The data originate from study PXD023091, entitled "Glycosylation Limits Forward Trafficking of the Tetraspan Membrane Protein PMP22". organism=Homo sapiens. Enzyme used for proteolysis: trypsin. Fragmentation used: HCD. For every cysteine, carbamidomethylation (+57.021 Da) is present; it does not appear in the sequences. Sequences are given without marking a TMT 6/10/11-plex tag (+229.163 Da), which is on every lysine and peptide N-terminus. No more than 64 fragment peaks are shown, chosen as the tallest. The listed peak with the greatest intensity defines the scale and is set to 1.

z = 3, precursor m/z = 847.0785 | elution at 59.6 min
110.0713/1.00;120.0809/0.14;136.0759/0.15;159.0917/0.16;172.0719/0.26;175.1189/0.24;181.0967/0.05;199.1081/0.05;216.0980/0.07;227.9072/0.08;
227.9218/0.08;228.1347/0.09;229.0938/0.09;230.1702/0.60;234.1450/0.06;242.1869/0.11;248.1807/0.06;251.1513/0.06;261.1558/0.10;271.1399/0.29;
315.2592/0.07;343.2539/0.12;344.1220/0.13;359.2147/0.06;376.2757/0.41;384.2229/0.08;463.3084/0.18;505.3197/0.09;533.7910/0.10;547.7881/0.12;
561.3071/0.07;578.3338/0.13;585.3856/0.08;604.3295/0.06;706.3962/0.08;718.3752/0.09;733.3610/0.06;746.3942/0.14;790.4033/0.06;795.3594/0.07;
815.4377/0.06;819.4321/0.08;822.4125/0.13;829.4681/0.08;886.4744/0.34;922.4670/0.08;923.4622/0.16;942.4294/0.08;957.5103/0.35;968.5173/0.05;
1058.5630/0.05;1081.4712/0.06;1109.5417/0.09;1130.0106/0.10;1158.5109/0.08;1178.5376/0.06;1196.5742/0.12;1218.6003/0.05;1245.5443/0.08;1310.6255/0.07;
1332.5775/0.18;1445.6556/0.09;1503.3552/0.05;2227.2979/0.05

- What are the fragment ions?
  175.1189 y1+, 795.3594 y8+, 942.4294 y9+, 1158.5109 y11+, 1245.5443 y12+, 1332.5775 y13+, 1445.6556 y14+, 343.2539 b1+, 585.3856 b3+, 886.4744 b6+, 957.5103 b7+, 547.7881 b8++, 604.3295 b9++, 790.4033 b13-H2O++, 315.2592 a1+, 110.0713 imm. H, 120.0809 imm. F, 230.1702 intact tag

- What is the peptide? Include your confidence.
  LLEGEDAHLSSSQ(+0.98)FSSGSQSSR - 0.95